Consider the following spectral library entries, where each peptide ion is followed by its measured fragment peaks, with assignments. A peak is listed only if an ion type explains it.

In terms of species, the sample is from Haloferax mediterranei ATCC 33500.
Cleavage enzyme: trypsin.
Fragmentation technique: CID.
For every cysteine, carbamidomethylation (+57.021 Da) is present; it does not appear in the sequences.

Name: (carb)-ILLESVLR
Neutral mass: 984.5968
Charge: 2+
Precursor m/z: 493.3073
pic 72.078 / 9 [immonium V]
pic 86.095 / 77 [immonium L/I]
pic 129.103 / 74 [a1]
pic 130.108 / 8 [a1 iso1]
pic 157.097 / 100 [b1]
pic 175.116 / 9 [y1]
pic 227.175 / 14 [internal LL]
pic 242.185 / 5 [a2]
pic 270.180 / 74 [b2]
pic 288.202 / 23 [y2]
pic 383.261 / 16 [b3]
pic 474.305 / 40 [y4]
pic 603.349 / 69 [y5]
pic 716.427 / 72 [y6]
pic 829.518 / 29 [y7]
Confidence: 90%

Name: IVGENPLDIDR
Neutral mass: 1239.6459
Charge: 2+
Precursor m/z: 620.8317
pic 70.064 / 7 [immonium P]
pic 72.079 / 20 [immonium V]
pic 86.096 / 59 [immonium L/I]
pic 175.117 / 12 [y1]
pic 185.165 / 100 [a2]
pic 187.071 / 7 [internal GE]
pic 213.159 / 72 [b2]
pic 270.181 / 10 [b3]
pic 290.146 / 7 [y2]
pic 301.114 / 10 [internal GEN]
pic 326.173 / 5 [internal PLD]
pic 364.700 / 18 [y6^2]
pic 399.222 / 17 [b4]
pic 403.232 / 27 [y3]
pic 421.716 / 5 [y7^2]
pic 486.243 / 4 [y8^2]
pic 496.247 / 6 [b5-17]
pic 513.267 / 10 [b5]
pic 518.249 / 6 [y4]
pic 564.288 / 17 [y10^2]
pic 611.817 / 13 [prec-18^2]
pic 631.339 / 8 [y5]
pic 728.392 / 64 [y6]
pic 838.422 / 6 [b8]
pic 842.436 / 30 [y7]
pic 971.471 / 5 [y8]
pic 1011.467 / 5 [y9-17]
pic 1028.503 / 75 [y9]
pic 1127.568 / 4 [y10]
Confidence: 99%

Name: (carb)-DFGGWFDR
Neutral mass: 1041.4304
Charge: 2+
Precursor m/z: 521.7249
pic 88.039 / 13 [immonium D]
pic 120.079 / 100 [immonium F]
pic 131.044 / 37 [a1]
pic 159.038 / 29 [b1]
pic 159.089 / 34 [immonium W]
pic 175.119 / 46 [y1]
pic 262.116 / 15 [internal FGG]
pic 290.141 / 12 [y2]
pic 306.104 / 16 [b2]
pic 345.117 / 12 [b3-18]
pic 420.159 / 13 [b4]
pic 437.213 / 41 [y3]
pic 442.706 / 29 [y7^2]
pic 623.297 / 24 [y4]
pic 680.310 / 46 [y5]
pic 737.338 / 48 [y6]
pic 884.400 / 19 [y7]
Confidence: 85%